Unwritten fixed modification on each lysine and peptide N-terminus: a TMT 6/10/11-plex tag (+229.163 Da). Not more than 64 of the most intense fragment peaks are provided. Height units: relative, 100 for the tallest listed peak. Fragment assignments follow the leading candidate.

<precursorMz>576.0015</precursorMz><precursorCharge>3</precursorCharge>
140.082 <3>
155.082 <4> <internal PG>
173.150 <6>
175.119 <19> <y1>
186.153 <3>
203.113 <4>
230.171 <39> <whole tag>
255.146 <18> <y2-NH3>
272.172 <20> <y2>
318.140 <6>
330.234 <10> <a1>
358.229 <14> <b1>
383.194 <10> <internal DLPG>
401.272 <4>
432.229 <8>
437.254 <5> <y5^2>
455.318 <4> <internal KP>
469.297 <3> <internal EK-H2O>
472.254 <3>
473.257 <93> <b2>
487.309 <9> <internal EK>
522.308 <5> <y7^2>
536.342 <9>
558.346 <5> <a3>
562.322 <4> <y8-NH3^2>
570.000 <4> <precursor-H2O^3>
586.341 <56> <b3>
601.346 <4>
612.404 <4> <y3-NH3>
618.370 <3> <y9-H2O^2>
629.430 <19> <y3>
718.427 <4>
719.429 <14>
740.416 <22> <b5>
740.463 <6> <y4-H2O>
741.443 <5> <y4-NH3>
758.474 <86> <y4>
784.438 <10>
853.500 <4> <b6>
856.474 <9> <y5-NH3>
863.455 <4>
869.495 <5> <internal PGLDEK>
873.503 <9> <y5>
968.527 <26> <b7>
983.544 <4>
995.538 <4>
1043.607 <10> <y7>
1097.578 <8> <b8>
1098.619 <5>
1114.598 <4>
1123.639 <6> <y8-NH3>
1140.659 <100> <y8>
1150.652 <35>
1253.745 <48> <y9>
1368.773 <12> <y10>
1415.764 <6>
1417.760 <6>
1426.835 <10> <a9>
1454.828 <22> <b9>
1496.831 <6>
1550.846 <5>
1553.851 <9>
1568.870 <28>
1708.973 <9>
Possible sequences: {"QDLPGLDEKPR": 0.99}
Modified residues: only the fixed ones | Calculated mass: 1724.9827 Da | Error: -0.0 ppm | Intensity explained: 78% | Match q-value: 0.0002 | Protein match: Heat shock protein 105 kDa (HSPH1, A0A8C0PBA6) | Protein positions: 186-196 | Organism: Canis lupus | Neutral mass: 1724.983 Da

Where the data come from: Species of origin: Canis lupus familiaris. The sample: strain: MDCK-II. enzyme=trypsin. Note that the instrument was Orbitrap Fusion Lumos.